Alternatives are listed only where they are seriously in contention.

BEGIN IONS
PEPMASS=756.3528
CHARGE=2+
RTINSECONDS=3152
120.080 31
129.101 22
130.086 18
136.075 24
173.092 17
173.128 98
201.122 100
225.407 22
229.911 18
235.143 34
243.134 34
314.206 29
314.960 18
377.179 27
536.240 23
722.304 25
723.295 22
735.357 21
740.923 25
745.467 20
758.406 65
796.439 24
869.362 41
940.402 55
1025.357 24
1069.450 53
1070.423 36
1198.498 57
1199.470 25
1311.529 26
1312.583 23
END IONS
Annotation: 536.24: y4, 722.30: y6 +AD, 869.36: y7 +F, 940.40: y8 +A, 1069.45: y9 +E, 1198.50: y10 +E, 201.12: b2 +SL, 314.21: b3 +L, 129.10: y1-H2O, 130.09: y1-NH3, 173.13: a2, 243.13: int. LE, 120.08: Imm-F
Plausible peptides: {"SLLEEAFADEMEK": "99%"}
Formula: C65H102N14O25S | Mass error: +3.3 ppm | Intensity explained: 55% | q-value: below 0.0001 | Protein: Protein phosphatase fem-2 (fem-2, P49594) | Protein positions: 25-37 | Species: Caenorhabditis elegans | Neutral mass: 1510.691 Da | Order taken from the database: S1-L2, A8-D9, E10-K13

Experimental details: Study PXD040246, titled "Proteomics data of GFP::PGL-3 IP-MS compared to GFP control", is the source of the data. The sample was taken from Caenorhabditis elegans. Proteins were subjected to digestion with trypsin. Fragment spectra were generated by HCD and measured on Orbitrap Exploris 480.